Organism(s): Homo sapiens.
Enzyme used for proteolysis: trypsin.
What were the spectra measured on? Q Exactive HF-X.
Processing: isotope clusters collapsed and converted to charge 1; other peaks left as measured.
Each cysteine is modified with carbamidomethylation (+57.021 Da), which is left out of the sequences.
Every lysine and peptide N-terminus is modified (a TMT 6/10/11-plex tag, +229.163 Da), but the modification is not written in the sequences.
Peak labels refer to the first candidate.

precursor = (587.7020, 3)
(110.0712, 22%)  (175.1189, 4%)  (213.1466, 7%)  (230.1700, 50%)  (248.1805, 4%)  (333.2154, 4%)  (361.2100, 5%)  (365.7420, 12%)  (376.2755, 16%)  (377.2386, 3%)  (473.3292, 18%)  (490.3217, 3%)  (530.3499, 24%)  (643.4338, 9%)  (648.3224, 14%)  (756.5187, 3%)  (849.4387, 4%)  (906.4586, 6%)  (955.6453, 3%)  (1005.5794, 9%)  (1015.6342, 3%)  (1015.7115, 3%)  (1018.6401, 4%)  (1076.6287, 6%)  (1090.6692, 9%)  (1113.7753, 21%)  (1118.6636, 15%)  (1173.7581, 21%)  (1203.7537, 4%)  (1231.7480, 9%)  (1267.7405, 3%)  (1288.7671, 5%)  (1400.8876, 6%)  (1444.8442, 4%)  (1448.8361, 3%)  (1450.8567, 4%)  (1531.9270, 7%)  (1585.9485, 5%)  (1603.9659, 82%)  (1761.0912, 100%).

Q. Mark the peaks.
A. 376.2755 y1 +K; 473.3292 y2 +P; 530.3499 y3 +G; 643.4338 y4 +I; 756.5187 y5 +L; 1113.7753 y6 +K; 1400.8876 y9 +TAD; 361.2100 b1 +M; 648.3224 b4 +TAD; 1005.5794 b5 +K; 1118.6636 b6 +L; 1231.7480 b7 +I; 1288.7671 b8 +G; 333.2154 a1; 1090.6692 a6; 1203.7537 a7; 1761.0912 parent; 230.1700 intact tag

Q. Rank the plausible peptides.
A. MTADKLIGPK
Reliability: 99%
Other candidates: n/a